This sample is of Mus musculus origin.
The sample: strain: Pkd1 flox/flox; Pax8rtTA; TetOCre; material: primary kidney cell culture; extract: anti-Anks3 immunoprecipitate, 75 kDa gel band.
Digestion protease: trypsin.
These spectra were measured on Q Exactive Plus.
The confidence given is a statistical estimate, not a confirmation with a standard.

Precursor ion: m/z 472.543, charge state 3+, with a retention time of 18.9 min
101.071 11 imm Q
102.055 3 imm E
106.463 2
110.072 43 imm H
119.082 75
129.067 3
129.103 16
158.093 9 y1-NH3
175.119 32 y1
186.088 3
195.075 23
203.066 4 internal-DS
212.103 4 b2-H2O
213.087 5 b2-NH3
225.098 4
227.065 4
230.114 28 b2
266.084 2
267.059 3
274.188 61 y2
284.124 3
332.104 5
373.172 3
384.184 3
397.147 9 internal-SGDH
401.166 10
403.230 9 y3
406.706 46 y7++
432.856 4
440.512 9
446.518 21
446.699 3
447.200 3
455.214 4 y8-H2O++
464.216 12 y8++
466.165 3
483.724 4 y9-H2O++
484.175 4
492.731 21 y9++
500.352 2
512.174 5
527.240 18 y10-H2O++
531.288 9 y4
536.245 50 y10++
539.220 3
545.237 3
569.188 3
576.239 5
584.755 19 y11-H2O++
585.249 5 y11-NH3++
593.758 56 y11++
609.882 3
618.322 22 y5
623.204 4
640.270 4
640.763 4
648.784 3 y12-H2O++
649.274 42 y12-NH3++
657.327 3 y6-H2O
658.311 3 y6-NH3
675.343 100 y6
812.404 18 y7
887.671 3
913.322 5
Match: TQDSGDHGSQEVR (confidence 0.99)
PTMs: none
Molecular formula: C54H86N20O25
Monoisotopic mass: 1414.6073 Da
Explained intensity: 72%
Backbone bonds with an ion: 11 of 12
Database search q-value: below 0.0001
Observed mass: 1414.607 Da